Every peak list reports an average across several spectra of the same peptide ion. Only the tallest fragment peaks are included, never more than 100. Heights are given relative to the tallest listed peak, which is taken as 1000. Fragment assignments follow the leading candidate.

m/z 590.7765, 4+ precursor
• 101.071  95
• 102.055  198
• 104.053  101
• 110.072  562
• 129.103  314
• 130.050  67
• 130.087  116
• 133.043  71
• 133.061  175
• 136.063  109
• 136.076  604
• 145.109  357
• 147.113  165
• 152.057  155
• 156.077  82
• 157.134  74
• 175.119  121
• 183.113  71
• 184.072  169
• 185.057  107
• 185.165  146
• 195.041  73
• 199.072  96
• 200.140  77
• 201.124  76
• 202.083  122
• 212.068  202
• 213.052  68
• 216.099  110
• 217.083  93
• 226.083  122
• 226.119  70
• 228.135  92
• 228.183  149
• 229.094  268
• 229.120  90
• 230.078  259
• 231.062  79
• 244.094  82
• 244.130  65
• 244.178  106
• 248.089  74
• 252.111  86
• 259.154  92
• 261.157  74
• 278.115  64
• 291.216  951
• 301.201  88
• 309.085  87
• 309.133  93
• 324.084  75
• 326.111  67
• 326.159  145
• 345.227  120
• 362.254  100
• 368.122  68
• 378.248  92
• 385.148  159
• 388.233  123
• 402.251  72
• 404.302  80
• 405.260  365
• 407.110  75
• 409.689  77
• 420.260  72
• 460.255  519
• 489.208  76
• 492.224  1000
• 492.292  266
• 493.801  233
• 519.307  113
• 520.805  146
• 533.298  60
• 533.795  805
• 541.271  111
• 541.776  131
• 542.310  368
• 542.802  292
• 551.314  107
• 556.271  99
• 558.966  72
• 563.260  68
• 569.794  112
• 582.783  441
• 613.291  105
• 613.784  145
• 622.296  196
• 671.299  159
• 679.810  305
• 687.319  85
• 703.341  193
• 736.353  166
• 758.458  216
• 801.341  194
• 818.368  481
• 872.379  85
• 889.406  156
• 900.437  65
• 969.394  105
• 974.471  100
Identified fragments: [(248.089, "y2"), (385.148, "y3"), (900.437, "y6"), (622.296, "y9^2"), (679.810, "y10^2"), (736.353, "y11^2"), (244.178, "b1"), (345.227, "b2"), (460.255, "b3"), (703.341, "b5"), (818.368, "b6"), (889.406, "b7"), (230.078, "y2-18"), (231.062, "y2-17"), (368.122, "y3-17"), (184.072, "y3-18^2"), (563.260, "y8-17^2"), (613.291, "y9-18^2"), (613.784, "y9-17^2"), (671.299, "y10-17^2"), (801.341, "b6-17"), (872.379, "b7-17"), (101.071, "imm Q"), (102.055, "imm E"), (110.072, "imm H"), (145.109, "cleaved tag")]
ID: (itraq4)-VTDENDAIDTQNK(itraq4)NEHND (confident)
PTMs: an iTRAQ 4-plex tag on the N-terminus and an iTRAQ 4-plex tag on K13; Formula: C89[13C]6H150N28[15N]2O40; Cleavages seen: 11 of 17; Order not fixed by the main ion series: E4-N5, T10-N12, K13-E15, N17-D18

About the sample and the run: The sample was taken from Plasmodium falciparum. Method used for fragmentation: HCD.